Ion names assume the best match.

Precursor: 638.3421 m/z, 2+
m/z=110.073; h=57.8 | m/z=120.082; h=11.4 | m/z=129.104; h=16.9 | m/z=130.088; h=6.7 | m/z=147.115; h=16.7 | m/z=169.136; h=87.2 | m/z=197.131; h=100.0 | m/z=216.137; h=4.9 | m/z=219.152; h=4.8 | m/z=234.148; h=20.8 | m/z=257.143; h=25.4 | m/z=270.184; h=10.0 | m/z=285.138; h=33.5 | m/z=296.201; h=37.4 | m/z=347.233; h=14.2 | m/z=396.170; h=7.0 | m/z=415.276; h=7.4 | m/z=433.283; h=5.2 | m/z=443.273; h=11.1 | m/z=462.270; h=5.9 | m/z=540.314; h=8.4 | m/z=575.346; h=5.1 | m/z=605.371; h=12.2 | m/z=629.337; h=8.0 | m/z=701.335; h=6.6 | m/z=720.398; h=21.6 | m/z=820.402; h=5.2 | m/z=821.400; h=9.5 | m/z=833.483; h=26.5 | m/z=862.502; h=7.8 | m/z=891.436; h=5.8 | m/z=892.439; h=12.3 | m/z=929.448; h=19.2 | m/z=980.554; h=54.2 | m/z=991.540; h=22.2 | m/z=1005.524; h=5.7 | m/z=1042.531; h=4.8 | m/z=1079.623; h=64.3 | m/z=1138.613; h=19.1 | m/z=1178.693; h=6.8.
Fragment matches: 147.115: y(1); 234.148: y(2); 347.233: y(3); 575.346: y(5); 862.502: y(8); 991.540: y(9); 1138.613: y(10); 285.138: b(2); 701.335: b(6); 929.448: b(8); 1042.531: b(9); 129.104: y(1)-H2O; 130.088: y(1)-NH3; 216.137: y(2)-H2O; 396.170: b(3)-H2O; 257.143: a(2); 629.337: prec-H2O²⁺; 110.073: imm H; 120.082: imm F
Match: HFESSLLDLSK
Match confidence: 99%
Modified residues: none
Formula: C57H90N14O19
Calculated monoisotopic mass: 1274.6507 Da
Mass error: +14.9 ppm
Matched intensity: 38%
Precursor neutral mass: 1274.670 Da
Stretches of unproven order: S4-L6, L7-D8

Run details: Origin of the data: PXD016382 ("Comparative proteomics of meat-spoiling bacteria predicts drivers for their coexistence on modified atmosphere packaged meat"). Sample details: material: bacterial cells; medium: meat simulation medium; time: exponential growth phase. The protease here was trypsin. The measurements used Q Exactive HF-X as the mass spectrometer and HCD for fragmentation.